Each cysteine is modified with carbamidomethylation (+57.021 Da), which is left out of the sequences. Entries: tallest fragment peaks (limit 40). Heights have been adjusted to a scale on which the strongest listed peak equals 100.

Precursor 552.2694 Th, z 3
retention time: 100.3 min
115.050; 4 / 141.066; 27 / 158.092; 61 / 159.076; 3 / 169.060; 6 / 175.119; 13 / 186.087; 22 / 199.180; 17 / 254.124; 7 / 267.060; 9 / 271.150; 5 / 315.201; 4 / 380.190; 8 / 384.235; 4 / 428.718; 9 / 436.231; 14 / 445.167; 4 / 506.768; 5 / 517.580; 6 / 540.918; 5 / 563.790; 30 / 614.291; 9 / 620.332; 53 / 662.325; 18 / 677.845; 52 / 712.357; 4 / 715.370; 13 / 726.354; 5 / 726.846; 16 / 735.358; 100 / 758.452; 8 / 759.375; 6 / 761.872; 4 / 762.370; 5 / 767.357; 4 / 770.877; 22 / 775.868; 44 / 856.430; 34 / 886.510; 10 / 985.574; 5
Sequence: NAN[+0.9840]DINRPPPEFNR [firm, 99%]
Mods: deamidation on N3; Chemical formula: C70H107N23O24; Mass error: +0.3 ppm; Share of listed intensity explained: 73%; Bond coverage: 11 of 13; Protein: FERM domain-containing protein (TRIADDRAFT_64069, B3S275); Protein positions: 259-272; Precursor neutral mass: 1653.786 Da
Annotation: 735.358 -> y12++, 158.092 -> a2, 620.332 -> y10++, 677.845 -> y11++, 856.430 -> y7, 563.790 -> y9++, 186.087 -> b2, 770.877 -> y13++, 662.325 -> y5, 726.846 -> y12-NH3++, 436.231 -> y3, 175.119 -> y1, 428.718 -> y7++, 380.190 -> y6++, 169.060 -> b2-NH3, 759.375 -> y6, 506.768 -> y8++, 726.354 -> y12-H2O++, 762.370 -> y13-NH3++, 271.150 -> y2-H2O, 384.235 -> INR internal, 761.872 -> y13-H2O++

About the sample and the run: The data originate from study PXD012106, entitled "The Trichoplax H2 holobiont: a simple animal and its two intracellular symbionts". Species: Trichoplax sp. H2. Sample conditions: material: whole animals. The proteins were cleaved with trypsin. Fragmentation by HCD; spectra measured on Q Exactive.